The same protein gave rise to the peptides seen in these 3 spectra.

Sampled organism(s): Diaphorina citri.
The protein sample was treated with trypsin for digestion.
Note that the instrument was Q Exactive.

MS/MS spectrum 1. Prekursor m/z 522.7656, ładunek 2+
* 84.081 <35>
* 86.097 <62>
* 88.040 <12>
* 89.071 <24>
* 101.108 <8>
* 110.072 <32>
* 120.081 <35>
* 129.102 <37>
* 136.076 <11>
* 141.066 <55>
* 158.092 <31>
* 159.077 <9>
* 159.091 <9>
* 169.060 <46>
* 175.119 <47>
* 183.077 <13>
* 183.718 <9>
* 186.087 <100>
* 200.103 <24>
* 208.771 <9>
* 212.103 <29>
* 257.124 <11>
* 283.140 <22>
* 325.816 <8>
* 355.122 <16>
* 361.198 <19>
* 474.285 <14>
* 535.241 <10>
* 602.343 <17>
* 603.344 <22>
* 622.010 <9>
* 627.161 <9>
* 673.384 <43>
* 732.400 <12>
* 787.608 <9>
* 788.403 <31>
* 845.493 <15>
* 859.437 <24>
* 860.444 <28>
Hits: {"ANADAQLWR": 0.99}
Fragment matches: imm L/I 86.097 | imm D 88.040 | a2 158.092 | imm W 159.091 | b2-NH3 169.060 | y1 175.119 | b2 186.087 | int AQ 200.103 | b3 257.124 | b4-NH3 355.122 | y2 361.198 | y3 474.285 | y4 602.343 | y5 673.384 | y6 788.403 | y7 859.437

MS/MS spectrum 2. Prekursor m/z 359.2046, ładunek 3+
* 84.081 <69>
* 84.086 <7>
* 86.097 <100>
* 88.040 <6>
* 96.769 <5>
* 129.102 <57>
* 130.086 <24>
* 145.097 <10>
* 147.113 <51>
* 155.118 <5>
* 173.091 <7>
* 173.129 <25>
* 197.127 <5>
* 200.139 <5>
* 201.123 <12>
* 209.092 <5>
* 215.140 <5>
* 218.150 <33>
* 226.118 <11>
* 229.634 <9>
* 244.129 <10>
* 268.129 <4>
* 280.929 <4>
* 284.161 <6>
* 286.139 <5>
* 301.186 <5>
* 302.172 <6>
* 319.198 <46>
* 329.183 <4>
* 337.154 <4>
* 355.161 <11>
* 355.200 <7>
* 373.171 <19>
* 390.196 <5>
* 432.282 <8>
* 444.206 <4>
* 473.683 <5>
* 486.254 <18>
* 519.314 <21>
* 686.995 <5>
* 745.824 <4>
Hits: {"DKEIASLTAK": 0.99}
Fragment matches: imm K-NH3 84.081 | imm L/I 86.097 | a1 88.040 | y1-H2O 129.102 | y1-NH3 130.086 | int TA-CO 145.097 | y1 147.113 | int TA 173.091 | int LT-H2O 197.127 | y2-H2O 200.139 | y2-NH3 201.123 | int LT 215.140 | y2 218.150 | b2-H2O 226.118 | b2 244.129 | y3-H2O 301.186 | y3-NH3 302.172 | y3 319.198 | b3-H2O 355.161 | b3 373.171 | y4 432.282 | b4 486.254 | y5 519.314

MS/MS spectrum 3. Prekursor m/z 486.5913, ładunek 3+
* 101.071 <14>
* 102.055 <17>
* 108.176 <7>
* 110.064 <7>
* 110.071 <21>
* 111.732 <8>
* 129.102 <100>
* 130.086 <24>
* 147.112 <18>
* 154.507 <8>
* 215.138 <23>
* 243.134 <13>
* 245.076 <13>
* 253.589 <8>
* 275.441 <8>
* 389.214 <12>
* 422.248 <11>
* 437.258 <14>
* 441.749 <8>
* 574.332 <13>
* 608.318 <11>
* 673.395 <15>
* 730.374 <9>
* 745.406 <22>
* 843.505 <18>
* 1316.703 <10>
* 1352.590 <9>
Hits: {"LEDEQGLVGKNQK": 0.99}
Fragment matches: imm Q 101.071 | imm E 102.055 | y1-H2O 129.102 | y1-NH3 130.086 | y1 147.112 | a2 215.138 | b2 243.134 | y3 389.214 | y5 574.332 | y11^2+ 608.318 | y6 673.395 | y8 843.505

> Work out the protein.
Myosin heavy chain, muscle-like (LOC103520899, A0A3Q0JGS7).

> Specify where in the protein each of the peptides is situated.
DKEIASLTAK (44-53), LEDEQGLVGKNQK (54-66), ANADAQLWR (324-332).

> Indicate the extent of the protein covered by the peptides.
Coverage 9% (32/350 residues).